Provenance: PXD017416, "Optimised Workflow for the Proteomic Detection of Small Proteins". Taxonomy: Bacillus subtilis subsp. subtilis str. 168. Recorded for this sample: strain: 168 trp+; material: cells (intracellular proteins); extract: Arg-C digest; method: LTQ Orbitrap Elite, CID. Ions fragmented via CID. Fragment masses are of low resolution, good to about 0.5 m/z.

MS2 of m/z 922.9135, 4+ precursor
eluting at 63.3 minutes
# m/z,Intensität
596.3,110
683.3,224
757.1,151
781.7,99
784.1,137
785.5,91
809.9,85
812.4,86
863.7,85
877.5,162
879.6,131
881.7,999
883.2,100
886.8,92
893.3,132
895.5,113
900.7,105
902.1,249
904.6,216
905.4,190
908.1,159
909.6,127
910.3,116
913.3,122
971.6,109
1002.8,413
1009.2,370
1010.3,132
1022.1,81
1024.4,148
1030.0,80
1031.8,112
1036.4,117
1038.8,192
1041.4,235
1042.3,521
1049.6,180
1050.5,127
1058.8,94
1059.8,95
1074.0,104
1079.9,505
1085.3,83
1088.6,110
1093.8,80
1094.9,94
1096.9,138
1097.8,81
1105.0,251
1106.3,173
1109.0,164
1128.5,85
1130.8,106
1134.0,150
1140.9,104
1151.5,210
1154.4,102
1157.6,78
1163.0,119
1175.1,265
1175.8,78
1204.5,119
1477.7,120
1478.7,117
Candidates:
#1 NSSTIDALSTM[+15.9949]VMEGSMVKVISWYDNESGYSNR at M+1 (0.35)
#2 N[+0.9840]SSTIDALSTMVM[+15.9949]EGSMVKVISWYDNESGYSNR (0.20)
#3 N[+0.9840]SSTIDALSTM[+15.9949]VMEGSMVKVISWYDNESGYSNR (0.15)
Annotated peaks, taking the likeliest candidate:
ion	m/z
y5	596.3
y6	683.3
y7	812.4
y9	1041.4
y10	1204.5
y12	1477.7
b20^2	1049.6
b21^2	1106.3
y12 M+1	1478.7